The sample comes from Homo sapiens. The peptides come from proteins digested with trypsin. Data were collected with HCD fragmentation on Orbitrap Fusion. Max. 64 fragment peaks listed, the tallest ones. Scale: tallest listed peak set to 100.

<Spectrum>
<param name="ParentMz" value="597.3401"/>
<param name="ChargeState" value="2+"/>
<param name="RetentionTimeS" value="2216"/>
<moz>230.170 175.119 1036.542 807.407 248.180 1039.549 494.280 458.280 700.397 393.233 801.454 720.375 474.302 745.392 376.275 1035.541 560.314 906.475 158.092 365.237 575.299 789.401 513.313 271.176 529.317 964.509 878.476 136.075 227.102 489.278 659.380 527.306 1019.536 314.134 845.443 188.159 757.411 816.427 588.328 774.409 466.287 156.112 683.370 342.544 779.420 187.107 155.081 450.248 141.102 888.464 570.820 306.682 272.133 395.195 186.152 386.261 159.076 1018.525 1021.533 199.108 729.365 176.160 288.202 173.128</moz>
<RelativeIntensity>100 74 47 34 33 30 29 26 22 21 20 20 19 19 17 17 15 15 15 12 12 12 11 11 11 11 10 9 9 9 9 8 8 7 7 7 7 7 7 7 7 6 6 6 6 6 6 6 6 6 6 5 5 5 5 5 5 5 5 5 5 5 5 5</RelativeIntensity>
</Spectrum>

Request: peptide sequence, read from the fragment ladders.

Precursor neutral mass is 1192.666 Da (m/z 597.3401, charge state 2+).

From the C-terminus, the y series, with water plus one proton (19.018) as its origin:
y1 175.119: +156.101 = R
y2 288.202: +113.083 = L/I
y4 474.302: +186.100 = a gap that could be S + V
y6 700.397: +226.095 = a gap that could be E + P
Gap between the last y ion and the whole peptide (MH+): 493.28 = a gap that could be T + Y, after taking off the terminal +229.16

Stepping through the b ions from the N-terminus, beginning from a proton (1.007):
b1 393.233: +392.226 = Y with the terminal +229.16
b2 494.280: +101.047 = T
b4 720.375: +226.095 = a gap that could be E + P
b5 807.407: +87.032 = S
b6 906.475: +99.068 = V
The last b ion falls 269.19 short of MH+ minus water, which corresponds to a gap that could be L/I + R

Reading, N- to C-terminus: [+229.1629]-YT[226.095 Da]SVLR (unresolved stretches are given as masses). Any L could be I.

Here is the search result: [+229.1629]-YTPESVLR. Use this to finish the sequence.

The gap of 226.095 is PE, calculated 226.095.
Peptide mass: 1192.665 Da (calculated).

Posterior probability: 0.99
Fragment annotation:
- 136.075: Y immonium
- 158.092: y1-NH3
- 175.119: y1
- 230.170: cleaved tag
- 271.176: y2-NH3
- 288.202: y2
- 314.134: internal PES
- 365.237: a1
- 393.233: b1
- 466.287: a2
- 474.302: y4
- 494.280: b2
- 588.328: prec-H2O(2+)
- 683.370: y6-NH3
- 700.397: y6
- 720.375: b4
- 789.401: b5-H2O
- 807.407: b5
- 878.476: a6
- 888.464: b6-H2O
- 906.475: b6